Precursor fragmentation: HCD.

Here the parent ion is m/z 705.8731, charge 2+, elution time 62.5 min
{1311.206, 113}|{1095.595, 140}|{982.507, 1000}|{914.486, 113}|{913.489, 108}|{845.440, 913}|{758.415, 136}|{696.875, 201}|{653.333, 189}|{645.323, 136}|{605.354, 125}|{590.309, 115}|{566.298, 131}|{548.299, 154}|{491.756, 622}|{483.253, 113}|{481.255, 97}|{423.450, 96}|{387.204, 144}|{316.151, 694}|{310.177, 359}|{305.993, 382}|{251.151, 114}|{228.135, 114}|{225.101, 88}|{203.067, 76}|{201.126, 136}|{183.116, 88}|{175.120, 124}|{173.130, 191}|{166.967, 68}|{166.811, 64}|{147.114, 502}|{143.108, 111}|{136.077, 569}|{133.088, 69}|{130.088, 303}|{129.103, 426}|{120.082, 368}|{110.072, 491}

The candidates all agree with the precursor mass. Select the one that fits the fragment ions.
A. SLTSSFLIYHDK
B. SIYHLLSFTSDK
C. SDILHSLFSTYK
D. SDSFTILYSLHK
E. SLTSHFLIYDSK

Result: C, SDILHSLFSTYK. Matches among the b and y ions: 2 for A, 3 for B, 14 for C, 2 for D and 2 for E.

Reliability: 99%
Peak identities:
mz,ion
147.114,y1
310.177,y2
645.323,y5
758.415,y6
845.440,y7
982.507,y8
491.756,y8 2+
1095.595,y9
548.299,y9 2+
203.067,b2
316.151,b3
566.298,b5
653.333,b6
913.489,b8
129.103,y1-H2O
130.088,y1-NH3
483.253,y8-NH3 2+
696.875,parent-H2O 2+
173.130,internal SL-CO
183.116,internal SL-H2O
201.126,internal SL
225.101,internal HS
251.151,internal LH
110.072,imm H
120.082,imm F
136.077,imm Y
914.486,b8 M+1